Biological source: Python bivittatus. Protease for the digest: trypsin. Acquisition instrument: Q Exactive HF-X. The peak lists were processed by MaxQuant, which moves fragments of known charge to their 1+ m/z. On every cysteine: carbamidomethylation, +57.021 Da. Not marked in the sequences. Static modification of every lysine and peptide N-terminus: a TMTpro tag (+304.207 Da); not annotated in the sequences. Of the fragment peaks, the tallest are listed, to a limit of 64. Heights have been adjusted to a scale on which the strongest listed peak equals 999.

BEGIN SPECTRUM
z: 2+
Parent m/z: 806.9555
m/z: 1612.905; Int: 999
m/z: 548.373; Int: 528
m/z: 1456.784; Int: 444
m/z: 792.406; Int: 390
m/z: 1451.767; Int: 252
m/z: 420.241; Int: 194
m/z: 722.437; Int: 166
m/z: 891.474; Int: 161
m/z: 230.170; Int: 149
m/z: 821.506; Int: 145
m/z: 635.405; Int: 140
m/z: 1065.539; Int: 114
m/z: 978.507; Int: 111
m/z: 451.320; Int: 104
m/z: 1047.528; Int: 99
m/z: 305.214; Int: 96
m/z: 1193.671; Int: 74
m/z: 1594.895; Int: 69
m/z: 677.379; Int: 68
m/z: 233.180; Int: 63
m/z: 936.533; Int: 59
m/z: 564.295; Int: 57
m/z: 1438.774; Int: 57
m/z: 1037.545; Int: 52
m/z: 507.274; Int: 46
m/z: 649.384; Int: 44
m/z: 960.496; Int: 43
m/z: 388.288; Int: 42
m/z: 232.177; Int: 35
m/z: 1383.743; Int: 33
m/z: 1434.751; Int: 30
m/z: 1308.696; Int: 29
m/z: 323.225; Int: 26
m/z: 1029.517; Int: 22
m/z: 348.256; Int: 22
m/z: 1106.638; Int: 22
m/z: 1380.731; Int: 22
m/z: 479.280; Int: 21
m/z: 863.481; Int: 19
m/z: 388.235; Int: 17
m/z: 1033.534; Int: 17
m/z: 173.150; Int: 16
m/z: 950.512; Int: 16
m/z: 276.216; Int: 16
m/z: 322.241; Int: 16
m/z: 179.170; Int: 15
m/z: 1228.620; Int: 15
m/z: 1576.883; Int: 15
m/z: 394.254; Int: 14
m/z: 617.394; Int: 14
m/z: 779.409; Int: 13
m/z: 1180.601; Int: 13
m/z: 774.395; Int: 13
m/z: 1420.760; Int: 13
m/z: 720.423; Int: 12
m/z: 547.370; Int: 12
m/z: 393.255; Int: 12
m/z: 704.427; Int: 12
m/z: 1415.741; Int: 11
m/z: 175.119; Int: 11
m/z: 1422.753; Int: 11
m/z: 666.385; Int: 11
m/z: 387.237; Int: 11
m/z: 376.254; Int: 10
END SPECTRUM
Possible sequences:
  DSGLDVSSPK	99%
Modifications: only the fixed ones
Molecular formula: C57[13C]14H119N13[15N]4O24
Theoretical neutral mass: 1611.8965 Da
Precursor error: -0.0 ppm
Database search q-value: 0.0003
From protein: von Willebrand factor A domain-containing protein 8 (VWA8, A0A9F2NQF7)
Taxon: Python bivittatus
Order taken from the database: none
Annotated peaks:
| m/z | ion |
|---|---|
| 305.214 | tag ion |
| 420.241 | b1+ |
| 451.320 | y1+ |
| 479.280 | a2+ |
| 507.274 | b2+ |
| 548.373 | y2+ |
| 564.295 | b3+ |
| 617.394 | y3-H2O+ |
| 635.405 | y3+ |
| 649.384 | a4+ |
| 677.379 | b4+ |
| 704.427 | y4-H2O+ |
| 722.437 | y4+ |
| 774.395 | b5-H2O+ |
| 792.406 | b5+ |
| 821.506 | y5+ |
| 863.481 | a6+ |
| 891.474 | b6+ |
| 936.533 | y6+ |
| 950.512 | a7+ |
| 960.496 | b7-H2O+ |
| 978.507 | b7+ |
| 1037.545 | a8+ |
| 1047.528 | b8-H2O+ |
| 1065.539 | b8+ |
| 1106.638 | y8+ |
| 1193.671 | y9+ |
| 1612.905 | prec+ |